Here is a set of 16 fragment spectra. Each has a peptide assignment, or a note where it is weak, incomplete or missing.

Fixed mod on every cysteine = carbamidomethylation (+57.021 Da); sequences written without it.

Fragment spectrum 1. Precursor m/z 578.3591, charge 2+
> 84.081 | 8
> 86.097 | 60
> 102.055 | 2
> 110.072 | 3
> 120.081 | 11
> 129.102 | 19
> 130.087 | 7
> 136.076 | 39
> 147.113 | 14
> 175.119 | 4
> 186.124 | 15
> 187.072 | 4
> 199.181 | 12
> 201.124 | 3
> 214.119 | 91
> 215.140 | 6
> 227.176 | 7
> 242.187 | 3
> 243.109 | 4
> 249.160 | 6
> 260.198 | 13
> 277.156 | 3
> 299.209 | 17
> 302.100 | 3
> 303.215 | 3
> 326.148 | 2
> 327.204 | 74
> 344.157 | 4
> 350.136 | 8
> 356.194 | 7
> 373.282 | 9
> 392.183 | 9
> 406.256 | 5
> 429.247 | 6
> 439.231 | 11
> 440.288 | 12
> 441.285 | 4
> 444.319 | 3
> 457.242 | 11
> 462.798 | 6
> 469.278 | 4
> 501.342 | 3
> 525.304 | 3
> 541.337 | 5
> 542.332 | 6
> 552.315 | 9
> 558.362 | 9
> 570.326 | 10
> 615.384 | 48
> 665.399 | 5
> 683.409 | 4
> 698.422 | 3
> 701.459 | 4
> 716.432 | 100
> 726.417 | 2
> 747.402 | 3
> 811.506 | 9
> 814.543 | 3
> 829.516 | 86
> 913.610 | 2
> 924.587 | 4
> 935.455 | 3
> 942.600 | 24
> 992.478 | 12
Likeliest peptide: (ac)-GIILTGGGALLK isolated at M+1 [probable]
Molecular formula: C53H95N13O15 | Residues whose order the peaks leave open: G1-I2
Marked peaks:
716.432,y8
829.516,y9
86.097,imm L/I
615.384,y7
942.600,y10
129.102,y1-H2O
147.113,y1
260.198,y2
199.181,internal II-CO
811.506,y9-H2O
373.282,y3
558.362,y6
84.081,imm K-NH3
227.176,internal II
130.087,y1-NH3
542.332,y6-NH3 13C
462.798,y10-H2O(2+)
215.140,internal LT
406.256,y9-H2O(2+)
541.337,y6-NH3
924.587,y10-H2O
243.109,internal GGGA
444.319,y4
501.342,y5
242.187,y2-H2O
698.422,y8-H2O

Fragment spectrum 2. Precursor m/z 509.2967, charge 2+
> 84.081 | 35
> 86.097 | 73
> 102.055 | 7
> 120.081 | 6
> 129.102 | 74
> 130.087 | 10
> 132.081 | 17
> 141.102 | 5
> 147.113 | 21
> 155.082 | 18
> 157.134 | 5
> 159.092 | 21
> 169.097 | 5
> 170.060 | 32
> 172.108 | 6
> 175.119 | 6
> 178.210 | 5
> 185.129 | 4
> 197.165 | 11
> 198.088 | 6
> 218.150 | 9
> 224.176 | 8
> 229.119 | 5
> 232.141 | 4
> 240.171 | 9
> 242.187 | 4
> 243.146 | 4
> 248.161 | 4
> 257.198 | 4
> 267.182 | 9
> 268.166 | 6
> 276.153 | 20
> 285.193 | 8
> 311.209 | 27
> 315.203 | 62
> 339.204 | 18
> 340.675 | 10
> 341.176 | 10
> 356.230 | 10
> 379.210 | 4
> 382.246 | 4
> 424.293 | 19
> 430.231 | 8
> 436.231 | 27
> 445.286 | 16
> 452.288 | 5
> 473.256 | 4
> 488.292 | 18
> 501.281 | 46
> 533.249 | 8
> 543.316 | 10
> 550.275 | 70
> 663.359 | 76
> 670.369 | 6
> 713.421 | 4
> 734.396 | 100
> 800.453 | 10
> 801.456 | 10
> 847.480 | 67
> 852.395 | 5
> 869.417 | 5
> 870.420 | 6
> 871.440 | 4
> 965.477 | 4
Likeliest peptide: (ac)-KLAINGFGR [secure]
Molecular formula: C46H76N14O12 | Residues whose order the peaks leave open: none
Marked peaks:
734.396,y7
663.359,y6
86.097,imm L/I
550.275,y5
847.480,y8
84.081,imm K-NH3
436.231,y4
533.249,y5-NH3
175.119,y1
120.081,imm F
379.210,y3
232.141,y2

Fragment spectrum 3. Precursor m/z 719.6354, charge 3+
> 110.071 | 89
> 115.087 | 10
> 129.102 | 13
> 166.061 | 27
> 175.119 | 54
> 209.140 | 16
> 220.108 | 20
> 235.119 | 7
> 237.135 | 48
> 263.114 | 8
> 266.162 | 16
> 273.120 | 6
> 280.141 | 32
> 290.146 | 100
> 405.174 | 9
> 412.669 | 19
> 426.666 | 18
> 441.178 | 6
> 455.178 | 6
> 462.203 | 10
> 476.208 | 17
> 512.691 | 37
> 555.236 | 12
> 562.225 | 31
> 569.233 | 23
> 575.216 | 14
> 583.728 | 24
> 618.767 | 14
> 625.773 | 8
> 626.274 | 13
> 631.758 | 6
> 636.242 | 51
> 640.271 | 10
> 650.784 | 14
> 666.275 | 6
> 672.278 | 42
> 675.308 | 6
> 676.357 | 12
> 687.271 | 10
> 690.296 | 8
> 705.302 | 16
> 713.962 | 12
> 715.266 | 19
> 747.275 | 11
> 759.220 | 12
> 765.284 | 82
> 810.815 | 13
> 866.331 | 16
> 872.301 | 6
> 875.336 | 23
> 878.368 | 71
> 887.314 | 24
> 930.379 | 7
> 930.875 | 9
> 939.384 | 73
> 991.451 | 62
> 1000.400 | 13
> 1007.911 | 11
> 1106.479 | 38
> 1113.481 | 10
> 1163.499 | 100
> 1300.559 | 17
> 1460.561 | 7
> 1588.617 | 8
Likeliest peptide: (ac)-VHKECCHGDLLECADDR isolated at M+1 [secure]
Molecular formula: C85H134N28O32S3 | Residues whose order the peaks leave open: none
Marked peaks:
1163.499,y10
290.146,y2
110.071,imm H
765.284,y6
939.384,y15(2+)
878.368,y7
991.451,y8
175.119,y1
636.242,y5
672.278,y16(3+)
1106.479,y9
875.336,y14(2+)
476.208,y4
1300.559,y11
266.162,internal HK
866.331,y14-H2O(2+)
650.784,y11(2+)
810.815,y13(2+)
555.236,internal HKEC
747.275,y6-H2O
1007.911,y16(2+)
405.174,y3
930.875,y15-NH3(2+)
930.379,y15-H2O(2+)
273.120,y2-NH3

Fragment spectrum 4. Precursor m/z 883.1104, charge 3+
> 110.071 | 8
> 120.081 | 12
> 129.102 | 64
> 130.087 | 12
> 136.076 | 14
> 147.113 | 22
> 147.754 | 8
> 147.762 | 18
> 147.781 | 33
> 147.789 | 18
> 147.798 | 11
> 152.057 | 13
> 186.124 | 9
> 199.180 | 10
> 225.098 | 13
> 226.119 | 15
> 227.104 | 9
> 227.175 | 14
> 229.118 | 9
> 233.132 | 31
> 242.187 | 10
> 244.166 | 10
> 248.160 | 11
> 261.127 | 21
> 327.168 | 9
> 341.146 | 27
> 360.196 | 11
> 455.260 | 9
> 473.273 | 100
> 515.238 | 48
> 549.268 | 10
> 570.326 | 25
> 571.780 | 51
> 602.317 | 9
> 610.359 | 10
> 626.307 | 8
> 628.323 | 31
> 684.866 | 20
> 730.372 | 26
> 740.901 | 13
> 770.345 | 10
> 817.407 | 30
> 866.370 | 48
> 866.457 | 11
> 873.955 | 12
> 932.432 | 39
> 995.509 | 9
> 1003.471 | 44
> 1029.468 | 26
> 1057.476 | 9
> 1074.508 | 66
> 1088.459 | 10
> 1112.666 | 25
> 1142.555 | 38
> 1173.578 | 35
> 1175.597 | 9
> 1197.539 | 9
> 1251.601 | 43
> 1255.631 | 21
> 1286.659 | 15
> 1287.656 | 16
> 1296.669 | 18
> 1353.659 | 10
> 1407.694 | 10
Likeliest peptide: no peptide assigned

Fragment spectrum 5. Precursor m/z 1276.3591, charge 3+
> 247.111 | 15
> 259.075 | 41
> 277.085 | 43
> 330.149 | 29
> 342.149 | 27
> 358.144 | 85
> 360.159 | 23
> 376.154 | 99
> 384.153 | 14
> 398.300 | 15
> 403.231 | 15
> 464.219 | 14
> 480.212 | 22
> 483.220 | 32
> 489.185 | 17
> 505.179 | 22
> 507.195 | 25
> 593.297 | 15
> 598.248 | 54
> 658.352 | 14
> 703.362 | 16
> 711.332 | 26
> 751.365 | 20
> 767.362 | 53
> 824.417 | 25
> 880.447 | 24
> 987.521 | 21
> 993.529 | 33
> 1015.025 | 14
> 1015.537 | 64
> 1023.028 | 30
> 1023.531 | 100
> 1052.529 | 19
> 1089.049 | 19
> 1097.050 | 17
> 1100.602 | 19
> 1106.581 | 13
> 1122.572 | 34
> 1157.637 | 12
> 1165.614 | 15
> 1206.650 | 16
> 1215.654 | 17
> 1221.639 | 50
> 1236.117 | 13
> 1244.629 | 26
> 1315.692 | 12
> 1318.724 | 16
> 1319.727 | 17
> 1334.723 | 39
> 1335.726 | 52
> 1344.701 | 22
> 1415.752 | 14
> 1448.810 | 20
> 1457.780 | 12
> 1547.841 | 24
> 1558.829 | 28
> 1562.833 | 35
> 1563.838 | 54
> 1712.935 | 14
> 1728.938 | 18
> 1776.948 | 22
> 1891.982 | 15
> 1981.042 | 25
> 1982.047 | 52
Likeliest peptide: no confident match

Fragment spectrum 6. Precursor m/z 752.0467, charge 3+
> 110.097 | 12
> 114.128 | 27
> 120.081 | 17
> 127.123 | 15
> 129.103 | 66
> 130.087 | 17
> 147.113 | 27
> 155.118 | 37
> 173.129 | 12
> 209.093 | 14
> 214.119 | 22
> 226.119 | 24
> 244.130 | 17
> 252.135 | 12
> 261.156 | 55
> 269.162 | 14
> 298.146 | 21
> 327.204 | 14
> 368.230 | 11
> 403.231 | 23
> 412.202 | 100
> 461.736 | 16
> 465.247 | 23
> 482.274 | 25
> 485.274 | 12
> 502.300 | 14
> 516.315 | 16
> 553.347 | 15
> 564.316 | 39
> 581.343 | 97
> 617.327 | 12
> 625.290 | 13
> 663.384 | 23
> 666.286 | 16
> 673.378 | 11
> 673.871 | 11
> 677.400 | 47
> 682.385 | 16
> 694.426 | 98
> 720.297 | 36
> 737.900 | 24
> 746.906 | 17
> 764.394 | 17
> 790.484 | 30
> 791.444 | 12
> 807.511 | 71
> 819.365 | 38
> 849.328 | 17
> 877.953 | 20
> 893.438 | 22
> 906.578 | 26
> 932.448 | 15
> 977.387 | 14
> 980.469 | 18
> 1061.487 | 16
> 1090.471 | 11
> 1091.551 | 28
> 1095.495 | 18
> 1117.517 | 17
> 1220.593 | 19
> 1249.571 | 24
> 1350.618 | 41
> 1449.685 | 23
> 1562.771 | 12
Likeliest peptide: no peptide assigned

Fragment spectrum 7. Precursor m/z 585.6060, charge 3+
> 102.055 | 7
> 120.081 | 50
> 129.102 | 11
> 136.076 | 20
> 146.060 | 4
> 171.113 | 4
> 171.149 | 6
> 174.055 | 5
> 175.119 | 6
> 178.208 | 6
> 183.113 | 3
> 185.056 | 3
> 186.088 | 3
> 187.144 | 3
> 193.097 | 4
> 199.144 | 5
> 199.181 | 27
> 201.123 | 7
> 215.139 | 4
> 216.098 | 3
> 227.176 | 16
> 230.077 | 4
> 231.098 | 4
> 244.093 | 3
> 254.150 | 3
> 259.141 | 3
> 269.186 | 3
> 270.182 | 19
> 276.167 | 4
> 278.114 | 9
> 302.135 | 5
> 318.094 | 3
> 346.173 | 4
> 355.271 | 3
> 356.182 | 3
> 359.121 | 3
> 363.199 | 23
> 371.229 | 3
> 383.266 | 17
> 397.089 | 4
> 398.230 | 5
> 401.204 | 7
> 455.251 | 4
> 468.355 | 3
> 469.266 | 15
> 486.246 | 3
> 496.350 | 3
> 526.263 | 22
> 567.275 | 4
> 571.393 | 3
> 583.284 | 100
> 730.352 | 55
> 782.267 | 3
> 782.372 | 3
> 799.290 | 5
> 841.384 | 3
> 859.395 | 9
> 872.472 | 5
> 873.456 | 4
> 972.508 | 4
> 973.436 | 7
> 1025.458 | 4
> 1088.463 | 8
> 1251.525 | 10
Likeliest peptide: no reliable match

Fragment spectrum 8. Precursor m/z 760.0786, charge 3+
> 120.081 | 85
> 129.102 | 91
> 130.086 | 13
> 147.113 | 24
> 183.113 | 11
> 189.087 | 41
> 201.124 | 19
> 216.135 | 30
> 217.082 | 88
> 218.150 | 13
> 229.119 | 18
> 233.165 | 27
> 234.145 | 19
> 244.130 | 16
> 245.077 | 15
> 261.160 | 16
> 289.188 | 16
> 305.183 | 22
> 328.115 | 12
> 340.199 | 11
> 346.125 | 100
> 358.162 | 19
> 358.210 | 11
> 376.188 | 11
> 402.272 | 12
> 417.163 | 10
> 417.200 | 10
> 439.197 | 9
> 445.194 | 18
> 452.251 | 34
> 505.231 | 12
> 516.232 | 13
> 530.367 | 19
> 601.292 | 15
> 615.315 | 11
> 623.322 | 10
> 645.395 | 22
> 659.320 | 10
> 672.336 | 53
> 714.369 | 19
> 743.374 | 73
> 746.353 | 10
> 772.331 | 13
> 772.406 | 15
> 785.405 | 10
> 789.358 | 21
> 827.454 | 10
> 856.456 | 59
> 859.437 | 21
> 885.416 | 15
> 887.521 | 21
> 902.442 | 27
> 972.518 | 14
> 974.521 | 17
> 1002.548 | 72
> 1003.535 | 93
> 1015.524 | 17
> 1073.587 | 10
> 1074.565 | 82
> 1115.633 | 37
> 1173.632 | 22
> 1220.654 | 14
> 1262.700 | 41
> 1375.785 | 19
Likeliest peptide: unknown

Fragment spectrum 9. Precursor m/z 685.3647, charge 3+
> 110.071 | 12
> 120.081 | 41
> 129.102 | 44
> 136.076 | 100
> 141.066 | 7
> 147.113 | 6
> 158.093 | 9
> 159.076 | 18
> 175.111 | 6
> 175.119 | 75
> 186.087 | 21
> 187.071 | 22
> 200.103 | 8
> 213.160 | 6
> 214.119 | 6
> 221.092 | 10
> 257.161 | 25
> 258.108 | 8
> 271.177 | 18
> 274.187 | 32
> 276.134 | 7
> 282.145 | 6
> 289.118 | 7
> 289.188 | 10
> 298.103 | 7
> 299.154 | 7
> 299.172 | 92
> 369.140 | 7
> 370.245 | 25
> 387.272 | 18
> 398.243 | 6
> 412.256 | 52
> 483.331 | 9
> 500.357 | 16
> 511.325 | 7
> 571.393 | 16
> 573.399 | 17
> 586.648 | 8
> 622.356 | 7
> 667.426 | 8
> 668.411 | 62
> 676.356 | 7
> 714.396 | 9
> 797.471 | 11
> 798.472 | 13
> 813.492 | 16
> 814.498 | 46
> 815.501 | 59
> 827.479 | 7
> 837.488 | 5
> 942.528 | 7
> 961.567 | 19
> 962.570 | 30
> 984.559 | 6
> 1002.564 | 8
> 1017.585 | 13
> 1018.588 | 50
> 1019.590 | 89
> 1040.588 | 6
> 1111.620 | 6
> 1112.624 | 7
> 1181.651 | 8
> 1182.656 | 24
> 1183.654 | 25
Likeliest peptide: (ac)-QFEKLGEYGFQNALIVR [secure]
Molecular formula: C95H144N24O27 | Residues whose order the peaks leave open: Q1-Y8, G9-F10, Q11-N12
Marked peaks:
136.076,imm Y
299.172,internal NAL
175.119,y1
668.411,y6-NH3
412.256,internal NALI
120.081,imm F
274.187,y2
257.161,y2-NH3
370.245,y3-NH3
387.272,y3
571.393,y5
813.492,y7
500.357,y4
1017.585,y9
483.331,y4-NH3
158.093,y1-NH3

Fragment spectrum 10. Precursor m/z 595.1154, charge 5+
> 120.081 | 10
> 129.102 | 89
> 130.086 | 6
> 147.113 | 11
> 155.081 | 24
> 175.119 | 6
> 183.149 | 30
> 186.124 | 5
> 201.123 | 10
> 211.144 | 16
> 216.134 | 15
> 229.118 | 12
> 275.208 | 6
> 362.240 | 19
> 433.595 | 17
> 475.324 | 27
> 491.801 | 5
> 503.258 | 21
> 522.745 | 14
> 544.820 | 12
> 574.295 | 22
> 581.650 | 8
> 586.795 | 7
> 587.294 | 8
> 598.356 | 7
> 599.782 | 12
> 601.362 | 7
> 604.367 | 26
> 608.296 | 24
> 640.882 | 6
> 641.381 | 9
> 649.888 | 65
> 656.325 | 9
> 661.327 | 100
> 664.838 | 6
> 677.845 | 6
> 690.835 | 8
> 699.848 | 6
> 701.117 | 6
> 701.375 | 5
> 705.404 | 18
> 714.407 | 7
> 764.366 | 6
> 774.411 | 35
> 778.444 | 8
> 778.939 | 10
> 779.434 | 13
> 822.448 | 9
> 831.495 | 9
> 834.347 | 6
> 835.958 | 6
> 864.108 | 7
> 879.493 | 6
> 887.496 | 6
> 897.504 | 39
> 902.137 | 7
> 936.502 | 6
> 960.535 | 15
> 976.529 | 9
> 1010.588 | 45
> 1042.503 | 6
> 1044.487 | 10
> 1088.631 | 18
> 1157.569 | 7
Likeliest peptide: unidentified

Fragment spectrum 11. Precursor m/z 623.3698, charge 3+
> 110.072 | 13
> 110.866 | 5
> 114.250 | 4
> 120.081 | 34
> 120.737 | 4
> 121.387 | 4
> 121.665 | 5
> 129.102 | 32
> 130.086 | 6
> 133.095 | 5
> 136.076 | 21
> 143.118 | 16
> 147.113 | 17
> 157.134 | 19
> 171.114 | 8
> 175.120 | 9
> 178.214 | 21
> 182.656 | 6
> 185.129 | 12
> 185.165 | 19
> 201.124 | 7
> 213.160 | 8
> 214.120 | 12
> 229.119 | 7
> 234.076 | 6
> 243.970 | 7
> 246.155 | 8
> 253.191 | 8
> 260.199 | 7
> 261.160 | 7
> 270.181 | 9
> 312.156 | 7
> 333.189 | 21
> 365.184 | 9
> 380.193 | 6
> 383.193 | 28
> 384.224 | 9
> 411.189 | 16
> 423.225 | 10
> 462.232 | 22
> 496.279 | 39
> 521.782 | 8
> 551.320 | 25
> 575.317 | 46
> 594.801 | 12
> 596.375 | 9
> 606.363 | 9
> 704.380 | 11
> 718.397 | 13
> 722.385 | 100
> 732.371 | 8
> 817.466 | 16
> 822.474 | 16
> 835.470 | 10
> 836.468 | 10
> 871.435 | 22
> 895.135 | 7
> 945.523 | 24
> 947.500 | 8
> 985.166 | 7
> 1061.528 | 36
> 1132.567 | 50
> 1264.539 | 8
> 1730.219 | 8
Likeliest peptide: none found

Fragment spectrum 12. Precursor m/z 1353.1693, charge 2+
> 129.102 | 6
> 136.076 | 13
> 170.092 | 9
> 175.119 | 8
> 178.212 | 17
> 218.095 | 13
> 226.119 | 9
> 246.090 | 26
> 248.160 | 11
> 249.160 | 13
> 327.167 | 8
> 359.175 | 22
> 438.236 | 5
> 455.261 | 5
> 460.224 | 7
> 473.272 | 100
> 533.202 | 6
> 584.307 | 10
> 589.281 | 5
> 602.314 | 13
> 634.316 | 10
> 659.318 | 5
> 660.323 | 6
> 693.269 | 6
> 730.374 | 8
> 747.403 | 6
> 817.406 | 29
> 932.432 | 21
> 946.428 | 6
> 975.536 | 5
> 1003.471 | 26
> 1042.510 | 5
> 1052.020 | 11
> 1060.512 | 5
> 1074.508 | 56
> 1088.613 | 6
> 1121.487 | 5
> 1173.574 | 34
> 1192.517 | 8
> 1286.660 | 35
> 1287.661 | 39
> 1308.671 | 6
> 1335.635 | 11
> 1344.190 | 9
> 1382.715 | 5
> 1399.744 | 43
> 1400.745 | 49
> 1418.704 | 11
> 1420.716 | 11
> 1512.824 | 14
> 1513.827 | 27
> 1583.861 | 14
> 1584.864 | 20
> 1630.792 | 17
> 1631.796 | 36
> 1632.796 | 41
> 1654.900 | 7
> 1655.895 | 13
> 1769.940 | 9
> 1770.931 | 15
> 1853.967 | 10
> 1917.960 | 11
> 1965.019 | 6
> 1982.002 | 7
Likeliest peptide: NMITGAAQ(deam)M(ox)DAAILLVAADSGAEPQTK isolated at M+1 [favoured]; or NMITGAAQM(ox)DAAILLVAADSGAEPQTK isolated at M+2 [outside chance]
The 1 Da shift has two readings: isotope or deamidation.
Marked peaks for the first candidate:
473.272,y4
1074.508,y11
1400.745,y14 13C
1399.744,y14
1287.661,y13 13C
1286.660,y13
1173.574,y12
817.406,y8
1513.827,y15 13C
1003.471,y10
246.090,b2
359.175,b3
932.432,y9
1584.864,y16 13C
1770.931,y18 13C
1512.824,y15
1583.861,y16
218.095,a2
602.314,y5
1655.895,y17 13C
248.160,y2
584.307,y5-H2O
1769.940,y18
226.119,internal PQ
730.374,y7
327.167,internal PQT
1654.900,y17
460.224,b4
1982.002,y20-CH4SO
129.102,y1-H2O
660.323,b7 13C
659.318,b7
1382.715,y14-NH3
455.261,y4-H2O

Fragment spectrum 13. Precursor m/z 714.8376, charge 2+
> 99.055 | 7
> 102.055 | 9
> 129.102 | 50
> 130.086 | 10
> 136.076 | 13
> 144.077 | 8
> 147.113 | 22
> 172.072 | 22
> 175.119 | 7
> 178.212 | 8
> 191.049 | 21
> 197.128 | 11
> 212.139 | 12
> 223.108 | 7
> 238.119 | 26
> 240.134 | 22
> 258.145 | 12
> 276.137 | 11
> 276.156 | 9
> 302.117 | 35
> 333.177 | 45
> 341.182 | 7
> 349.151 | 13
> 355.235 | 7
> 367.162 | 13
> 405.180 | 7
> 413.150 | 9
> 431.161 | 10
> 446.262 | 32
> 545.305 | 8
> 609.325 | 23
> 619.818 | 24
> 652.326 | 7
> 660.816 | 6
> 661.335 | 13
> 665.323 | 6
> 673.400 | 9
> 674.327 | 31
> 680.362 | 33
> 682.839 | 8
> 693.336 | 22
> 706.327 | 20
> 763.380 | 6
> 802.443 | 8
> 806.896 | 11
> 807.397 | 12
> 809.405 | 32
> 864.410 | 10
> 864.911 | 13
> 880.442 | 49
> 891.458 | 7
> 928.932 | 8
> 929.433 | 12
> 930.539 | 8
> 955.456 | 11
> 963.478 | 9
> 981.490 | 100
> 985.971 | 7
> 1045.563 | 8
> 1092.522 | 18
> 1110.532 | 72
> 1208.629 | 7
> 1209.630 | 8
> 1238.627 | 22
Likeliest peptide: (ac)-M(ox)KETAEAYLGEK isolated at M+1 [probable]
Molecular formula: C61H98N14O23S | Residues whose order the peaks leave open: none
Marked peaks:
981.490,y9
1110.532,y10
129.102,y1-H2O
880.442,y8
333.177,y3
680.362,y6
809.405,y7
446.262,y4
619.818,y11(2+)
609.325,y5
1238.627,y11
147.113,y1
1092.522,y10-H2O
136.076,imm Y
258.145,y2-H2O
130.086,y1-NH3
963.478,y9-H2O
276.156,y2
102.055,imm E

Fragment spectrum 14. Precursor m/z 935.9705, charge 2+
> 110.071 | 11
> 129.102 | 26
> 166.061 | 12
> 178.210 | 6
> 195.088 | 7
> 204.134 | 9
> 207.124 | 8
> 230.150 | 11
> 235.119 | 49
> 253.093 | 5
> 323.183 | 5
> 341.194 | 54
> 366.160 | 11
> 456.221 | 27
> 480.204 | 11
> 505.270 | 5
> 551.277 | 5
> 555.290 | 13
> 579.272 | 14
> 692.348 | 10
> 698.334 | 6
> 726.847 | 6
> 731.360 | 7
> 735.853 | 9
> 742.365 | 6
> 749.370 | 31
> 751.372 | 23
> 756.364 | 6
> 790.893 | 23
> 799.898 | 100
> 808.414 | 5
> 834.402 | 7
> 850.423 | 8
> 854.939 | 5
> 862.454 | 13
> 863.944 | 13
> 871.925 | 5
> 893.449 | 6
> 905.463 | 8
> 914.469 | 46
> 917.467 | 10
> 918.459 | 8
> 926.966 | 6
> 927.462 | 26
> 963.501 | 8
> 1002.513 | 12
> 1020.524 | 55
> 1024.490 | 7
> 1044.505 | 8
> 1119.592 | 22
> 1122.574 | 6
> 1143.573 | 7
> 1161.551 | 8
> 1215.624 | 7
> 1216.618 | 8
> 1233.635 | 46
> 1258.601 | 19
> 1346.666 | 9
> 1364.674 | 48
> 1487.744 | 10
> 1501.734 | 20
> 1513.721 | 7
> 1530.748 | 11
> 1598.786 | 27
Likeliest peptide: (ac)-TKPHMNVGTIGHVDHGK isolated at M+1 [secure]
Molecular formula: C80H128N26O24S | Residues whose order the peaks leave open: G16-K17
Marked peaks:
799.898,y15(2+)
1020.524,y10
341.194,y3
235.119,internal PH
1364.674,y13
1233.635,y12
749.370,y7
456.221,y4
1598.786,y15
129.102,y1-H2O
927.462,parent-NH3(2+) 13C
790.893,y15-H2O(2+)
1119.592,y11
1501.734,y14
579.272,internal PHMNV
862.454,y8
555.290,y5
863.944,y16(2+)
1002.513,y10-H2O
110.071,imm H
366.160,internal PHM
480.204,internal PHMN
692.348,y6
204.134,y2
1346.666,y13-H2O
207.124,internal PH-CO
850.423,b7
1216.618,y12-NH3
963.501,y9
1215.624,y12-H2O
195.088,internal GH
731.360,y7-H2O
926.966,parent-NH3(2+)
742.365,y14-H2O(2+)
323.183,y3-H2O
854.939,y16-H2O(2+)
253.093,internal DH

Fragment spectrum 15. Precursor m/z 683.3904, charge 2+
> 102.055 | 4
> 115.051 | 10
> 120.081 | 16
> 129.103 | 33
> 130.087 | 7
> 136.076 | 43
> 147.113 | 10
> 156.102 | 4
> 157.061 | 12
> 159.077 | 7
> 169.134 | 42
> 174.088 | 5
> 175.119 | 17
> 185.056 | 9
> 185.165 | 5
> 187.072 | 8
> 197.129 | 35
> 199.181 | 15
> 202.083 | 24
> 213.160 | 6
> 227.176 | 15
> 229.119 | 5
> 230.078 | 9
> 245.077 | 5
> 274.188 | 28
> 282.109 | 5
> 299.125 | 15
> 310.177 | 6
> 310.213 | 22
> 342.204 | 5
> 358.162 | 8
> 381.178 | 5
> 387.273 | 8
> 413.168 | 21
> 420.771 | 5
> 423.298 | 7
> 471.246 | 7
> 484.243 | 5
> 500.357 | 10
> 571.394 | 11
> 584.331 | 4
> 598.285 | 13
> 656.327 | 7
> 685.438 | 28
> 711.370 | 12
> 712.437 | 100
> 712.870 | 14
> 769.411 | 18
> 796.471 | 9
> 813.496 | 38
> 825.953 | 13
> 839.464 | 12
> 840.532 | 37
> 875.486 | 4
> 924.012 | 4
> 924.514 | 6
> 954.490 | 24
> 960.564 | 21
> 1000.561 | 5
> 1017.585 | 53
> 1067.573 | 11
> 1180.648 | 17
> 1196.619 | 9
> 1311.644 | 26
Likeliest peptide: (pyro)-EYKFQNALLVR isolated at M+3 [secure]
Molecular formula: C64H99N17O16 | Residues whose order the peaks leave open: E1-K3
Marked peaks:
136.076,imm Y
813.496,y7
685.438,y6
274.188,y2
960.564,y8
175.119,y1
120.081,imm F
571.394,y5
500.357,y4
796.471,y7-NH3
387.273,y3
102.055,imm E

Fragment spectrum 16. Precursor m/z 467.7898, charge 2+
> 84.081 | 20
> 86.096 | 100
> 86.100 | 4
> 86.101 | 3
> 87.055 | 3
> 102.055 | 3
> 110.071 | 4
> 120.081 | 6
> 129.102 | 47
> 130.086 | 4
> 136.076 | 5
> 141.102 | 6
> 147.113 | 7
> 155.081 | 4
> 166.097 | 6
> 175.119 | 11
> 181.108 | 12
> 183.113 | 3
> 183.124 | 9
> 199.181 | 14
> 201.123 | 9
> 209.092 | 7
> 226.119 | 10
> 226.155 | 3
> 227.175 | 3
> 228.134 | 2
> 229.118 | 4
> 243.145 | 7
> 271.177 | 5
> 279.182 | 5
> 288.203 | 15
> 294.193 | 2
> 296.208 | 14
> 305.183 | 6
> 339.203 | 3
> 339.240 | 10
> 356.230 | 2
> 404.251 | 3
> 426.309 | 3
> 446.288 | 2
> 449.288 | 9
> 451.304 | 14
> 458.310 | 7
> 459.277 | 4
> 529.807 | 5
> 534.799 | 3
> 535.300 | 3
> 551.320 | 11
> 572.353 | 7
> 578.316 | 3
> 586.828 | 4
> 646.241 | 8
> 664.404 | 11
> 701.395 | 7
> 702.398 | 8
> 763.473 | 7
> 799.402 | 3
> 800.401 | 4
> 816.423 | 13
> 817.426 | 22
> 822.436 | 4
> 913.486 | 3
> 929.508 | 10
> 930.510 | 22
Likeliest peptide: unidentified

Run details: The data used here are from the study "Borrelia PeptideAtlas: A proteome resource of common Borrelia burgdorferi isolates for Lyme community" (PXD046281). organism=Borreliella burgdorferi.